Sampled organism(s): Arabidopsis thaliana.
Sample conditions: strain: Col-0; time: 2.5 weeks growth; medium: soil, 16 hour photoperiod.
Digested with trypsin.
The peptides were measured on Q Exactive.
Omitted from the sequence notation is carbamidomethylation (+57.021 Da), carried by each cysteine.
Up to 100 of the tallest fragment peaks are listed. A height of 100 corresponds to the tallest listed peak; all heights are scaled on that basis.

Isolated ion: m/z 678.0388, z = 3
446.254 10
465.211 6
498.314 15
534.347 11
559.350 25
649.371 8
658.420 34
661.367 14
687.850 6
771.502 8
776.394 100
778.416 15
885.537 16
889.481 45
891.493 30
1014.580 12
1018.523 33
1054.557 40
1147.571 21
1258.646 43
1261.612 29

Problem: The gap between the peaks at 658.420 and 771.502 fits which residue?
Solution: Measured gap 113.082 versus residue mass 113.084: a match to leucine or isoleucine (L/I).

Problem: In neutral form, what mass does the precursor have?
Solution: Taking the proton mass 1.00728 off the m/z and then multiplying by 3 gives 2031.095 Da.

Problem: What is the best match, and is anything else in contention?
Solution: {"RVEIYDLEENLVIDLAK": "99%"}

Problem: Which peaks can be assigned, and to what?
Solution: 446.254 = y4 | 559.350 = y5 | 658.420 = y6 | 771.502 = y7 | 885.537 = y8 | 1014.580 = y9 | 661.367 = b5 | 776.394 = b6 | 889.481 = b7 | 1018.523 = b8 | 1147.571 = b9 | 1261.612 = b10 | 687.850 = b11++